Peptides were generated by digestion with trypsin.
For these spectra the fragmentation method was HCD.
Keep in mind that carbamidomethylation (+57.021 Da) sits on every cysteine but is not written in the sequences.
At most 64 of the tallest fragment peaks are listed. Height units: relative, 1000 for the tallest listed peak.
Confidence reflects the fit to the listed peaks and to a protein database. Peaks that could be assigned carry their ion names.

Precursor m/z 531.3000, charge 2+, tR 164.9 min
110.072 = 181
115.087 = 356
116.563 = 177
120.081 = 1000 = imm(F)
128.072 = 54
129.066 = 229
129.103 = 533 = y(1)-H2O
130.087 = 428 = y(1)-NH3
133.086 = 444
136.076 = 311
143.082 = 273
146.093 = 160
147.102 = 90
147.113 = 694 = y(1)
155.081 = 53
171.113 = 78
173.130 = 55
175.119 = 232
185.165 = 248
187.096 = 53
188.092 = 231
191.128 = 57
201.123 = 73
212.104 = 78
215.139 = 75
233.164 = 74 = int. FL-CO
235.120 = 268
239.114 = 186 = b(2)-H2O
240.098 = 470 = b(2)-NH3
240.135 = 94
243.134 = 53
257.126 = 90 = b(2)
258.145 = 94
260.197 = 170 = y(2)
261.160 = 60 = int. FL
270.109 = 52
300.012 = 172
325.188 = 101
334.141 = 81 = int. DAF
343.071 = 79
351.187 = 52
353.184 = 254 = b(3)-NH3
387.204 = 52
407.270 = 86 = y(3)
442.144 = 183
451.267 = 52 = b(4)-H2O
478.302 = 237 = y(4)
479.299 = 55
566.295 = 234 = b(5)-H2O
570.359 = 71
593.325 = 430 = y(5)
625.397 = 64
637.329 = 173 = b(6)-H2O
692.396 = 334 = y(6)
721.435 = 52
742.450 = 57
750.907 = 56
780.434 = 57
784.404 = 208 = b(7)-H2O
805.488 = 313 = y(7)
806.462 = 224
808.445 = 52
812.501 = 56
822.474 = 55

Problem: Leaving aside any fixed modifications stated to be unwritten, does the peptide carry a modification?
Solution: No modification to report.

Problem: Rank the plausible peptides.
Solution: QQLVDAFLK [0.90]

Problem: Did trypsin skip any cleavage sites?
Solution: Missed cleavages: none.

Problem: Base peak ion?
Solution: m/z 120.081 represents imm(F), namely the immonium ion of phenylalanine.